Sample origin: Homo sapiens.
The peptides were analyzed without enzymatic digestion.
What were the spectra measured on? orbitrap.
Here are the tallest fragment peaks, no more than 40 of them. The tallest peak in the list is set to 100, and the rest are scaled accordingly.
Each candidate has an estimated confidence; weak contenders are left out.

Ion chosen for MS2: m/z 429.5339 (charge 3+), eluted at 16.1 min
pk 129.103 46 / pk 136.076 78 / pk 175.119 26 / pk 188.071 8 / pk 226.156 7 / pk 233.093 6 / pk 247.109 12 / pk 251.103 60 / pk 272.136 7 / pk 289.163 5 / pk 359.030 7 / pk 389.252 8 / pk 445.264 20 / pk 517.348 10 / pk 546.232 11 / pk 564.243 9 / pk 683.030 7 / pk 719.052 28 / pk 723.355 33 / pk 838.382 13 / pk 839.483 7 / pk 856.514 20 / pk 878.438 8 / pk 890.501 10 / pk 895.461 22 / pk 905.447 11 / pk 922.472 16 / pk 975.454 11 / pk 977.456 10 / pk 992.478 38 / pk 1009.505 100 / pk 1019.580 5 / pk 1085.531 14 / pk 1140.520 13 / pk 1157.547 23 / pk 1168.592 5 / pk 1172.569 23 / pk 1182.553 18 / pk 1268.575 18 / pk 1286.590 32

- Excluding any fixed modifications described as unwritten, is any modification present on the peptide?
  No, none.

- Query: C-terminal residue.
  R, that is, arginine.

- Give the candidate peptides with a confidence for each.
  EYRDYDRNR (99%)

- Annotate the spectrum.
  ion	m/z
imm. Y	136.076
y1	175.119
y2-NH3	272.136
y2	289.163
y3	445.264
b4-H2O	546.232
b4	564.243
y5	723.355
y6	838.382
y7-NH3	977.456
y8-NH3	1140.520
y8	1157.547
precursor	1286.590

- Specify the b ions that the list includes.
  b4.

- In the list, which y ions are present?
  y1, y2, y3, y5, y6 and y8.

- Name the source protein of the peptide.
  Serrate RNA effector molecule homolog (SRRT, Q9BXP5), residues 54 to 62.

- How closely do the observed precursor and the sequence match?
  The theoretical value, m/z 429.5339, yields a relative error of -0.1 ppm.